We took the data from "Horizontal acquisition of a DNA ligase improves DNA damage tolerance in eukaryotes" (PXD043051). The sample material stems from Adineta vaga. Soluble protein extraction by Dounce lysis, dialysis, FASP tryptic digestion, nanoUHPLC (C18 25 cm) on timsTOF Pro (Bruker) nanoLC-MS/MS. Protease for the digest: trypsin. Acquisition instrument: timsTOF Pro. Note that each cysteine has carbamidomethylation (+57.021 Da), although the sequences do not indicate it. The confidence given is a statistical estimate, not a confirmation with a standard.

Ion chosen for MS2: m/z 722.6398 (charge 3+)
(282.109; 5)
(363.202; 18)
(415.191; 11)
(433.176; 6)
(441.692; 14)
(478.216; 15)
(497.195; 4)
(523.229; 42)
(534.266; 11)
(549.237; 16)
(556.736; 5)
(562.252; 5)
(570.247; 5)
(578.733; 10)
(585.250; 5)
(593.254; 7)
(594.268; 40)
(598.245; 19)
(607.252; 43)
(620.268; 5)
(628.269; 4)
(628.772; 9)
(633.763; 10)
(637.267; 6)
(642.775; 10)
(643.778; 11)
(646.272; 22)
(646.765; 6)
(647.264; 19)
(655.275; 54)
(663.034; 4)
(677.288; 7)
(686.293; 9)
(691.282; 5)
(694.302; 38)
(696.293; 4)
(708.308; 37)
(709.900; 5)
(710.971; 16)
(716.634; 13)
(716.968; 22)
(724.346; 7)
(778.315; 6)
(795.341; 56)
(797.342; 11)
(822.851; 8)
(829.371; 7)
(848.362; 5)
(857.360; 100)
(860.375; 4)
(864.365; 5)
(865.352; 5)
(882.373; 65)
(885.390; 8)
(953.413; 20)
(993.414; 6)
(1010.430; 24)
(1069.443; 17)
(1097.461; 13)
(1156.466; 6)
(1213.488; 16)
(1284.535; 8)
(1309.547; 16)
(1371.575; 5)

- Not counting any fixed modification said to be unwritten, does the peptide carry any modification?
  No modification to report.

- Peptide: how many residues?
  19 residues long.

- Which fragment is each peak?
  y3	363.202
y4	523.229
y5	594.268
y6	708.308
y7	795.341
y8	882.373
y8 2+	441.692
y9	953.413
y10	1010.430
y11	1097.461
y11 2+	549.237
y13	1309.547
y13 2+	655.275
b4	534.266
b5	694.302
b6	857.360
b8	1069.443
b9	1156.466
b9 2+	578.733
b10	1213.488
b10 2+	607.252
b11	1284.535
b11 2+	642.775
b12	1371.575
b12 2+	686.293
y6-NH3	691.282
y7-NH3	778.315
y8-H2O	864.365
y8-NH3	865.352
y8-NH3 2+	433.176
y10-NH3	993.414
y13-H2O 2+	646.272
y13-NH3 2+	646.765
b10-H2O 2+	598.245
b11-H2O 2+	633.763
b12-H2O 2+	677.288
a6	829.371
precursor-H2O 3+	716.634
precursor-NH3 3+	716.968

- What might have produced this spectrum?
  YRVDCYPDSGASSNACTSR
Estimated confidence: 0.99

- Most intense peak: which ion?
  Identity of m/z 857.360: b6 - the first 6 residues (YRVDCY), charge 1+.

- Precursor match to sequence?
  With a calculated m/z of 722.6373, the error comes to +3.4 ppm.

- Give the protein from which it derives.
  Maltase (D4NWE4), residues 944 to 962; it is shared, with other genes numbering 1.